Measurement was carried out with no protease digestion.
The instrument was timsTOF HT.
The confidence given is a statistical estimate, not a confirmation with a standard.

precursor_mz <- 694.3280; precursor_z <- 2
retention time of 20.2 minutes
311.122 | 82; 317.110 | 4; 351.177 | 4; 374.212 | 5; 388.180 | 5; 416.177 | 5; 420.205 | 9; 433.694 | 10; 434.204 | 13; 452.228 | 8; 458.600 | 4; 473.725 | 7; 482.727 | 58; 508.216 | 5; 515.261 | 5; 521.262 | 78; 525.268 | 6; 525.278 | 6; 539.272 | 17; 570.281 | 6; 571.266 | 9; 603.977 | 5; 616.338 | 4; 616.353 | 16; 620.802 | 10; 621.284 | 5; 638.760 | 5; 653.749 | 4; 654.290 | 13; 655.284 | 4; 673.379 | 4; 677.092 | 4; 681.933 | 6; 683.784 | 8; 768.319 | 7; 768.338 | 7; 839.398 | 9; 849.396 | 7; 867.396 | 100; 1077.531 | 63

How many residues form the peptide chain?
Residue count: 13.

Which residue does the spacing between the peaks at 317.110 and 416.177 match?
Subtraction gives 99.067, which matches the residue mass of valine (V) (99.068).

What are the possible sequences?
1) SGDGVTHNVPIYE (confident)

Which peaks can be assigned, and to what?
311.12 -> y2; 317.11 -> b4; 351.18 -> internal HNV; 388.18 -> a5; 416.18 -> b5; 434.20 -> b9²⁺; 452.23 -> internal VTHN; 473.73 -> b10-H2O²⁺; 482.73 -> b10²⁺; 521.26 -> y4; 539.27 -> b11²⁺; 620.80 -> b12²⁺; 654.29 -> b7; 768.32 -> b8; 839.40 -> a9; 849.40 -> b9-H2O; 867.40 -> b9; 1077.53 -> b11

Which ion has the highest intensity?
mz=867.396; ion=b9; description=the first 9 residues (SGDGVTHNV), charge 1+

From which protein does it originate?
Actin, alpha skeletal muscle (Acta1, P68134), residues 157 to 169; it is shared, with other genes numbering 4.

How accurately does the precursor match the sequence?
Calculation gives m/z 694.3281, hence an error of -0.1 ppm.